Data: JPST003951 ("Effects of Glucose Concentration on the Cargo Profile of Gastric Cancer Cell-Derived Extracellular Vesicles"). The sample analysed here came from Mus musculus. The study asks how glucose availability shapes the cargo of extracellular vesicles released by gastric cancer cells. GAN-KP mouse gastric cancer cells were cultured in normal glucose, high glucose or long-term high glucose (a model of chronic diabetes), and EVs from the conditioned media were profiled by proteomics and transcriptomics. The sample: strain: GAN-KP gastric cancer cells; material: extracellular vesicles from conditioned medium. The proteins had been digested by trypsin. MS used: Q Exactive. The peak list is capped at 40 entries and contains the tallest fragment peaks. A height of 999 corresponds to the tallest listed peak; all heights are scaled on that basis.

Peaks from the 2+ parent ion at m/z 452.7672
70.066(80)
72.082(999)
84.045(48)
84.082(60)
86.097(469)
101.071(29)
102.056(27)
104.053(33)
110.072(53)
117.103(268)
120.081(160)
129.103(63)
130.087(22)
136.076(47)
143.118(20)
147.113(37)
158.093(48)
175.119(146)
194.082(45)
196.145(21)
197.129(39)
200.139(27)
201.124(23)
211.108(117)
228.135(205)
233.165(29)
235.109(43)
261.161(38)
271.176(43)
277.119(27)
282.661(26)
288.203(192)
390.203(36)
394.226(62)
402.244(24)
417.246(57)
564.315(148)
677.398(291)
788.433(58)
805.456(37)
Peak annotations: [(175.119, "y1 +R"), (288.203, "y2 +I"), (417.246, "y3 +E"), (564.315, "y4 +F"), (282.661, "y4++"), (677.398, "y5 +L"), (805.456, "y6 +Q"), (228.135, "b2 +VQ"), (158.093, "y1-NH3"), (271.176, "y2-NH3"), (788.433, "y6-NH3"), (394.226, "y6-H2O++"), (211.108, "b2-NH3"), (200.139, "a2"), (233.165, "internal LF-CO"), (261.161, "internal LF"), (277.119, "internal FE"), (390.203, "internal LFE"), (72.082, "Imm-V"), (84.045, "Imm-E-H2O"), (86.097, "Imm-L/I"), (101.071, "Imm-Q"), (102.056, "Imm-E"), (120.081, "Imm-F")]
Call: VQLFEIR
Match confidence: 99%
Not ruled out: -
Molecular formula: C42H69N11O11; Calculated monoisotopic mass: 903.5178 Da; Precursor error: +2.3 ppm; Share of listed intensity explained: 79%; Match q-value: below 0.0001; Source protein: Arrestin domain-containing protein 1 (Arrdc1, Q99KN1); Location: 4-10; Order taken from the database: none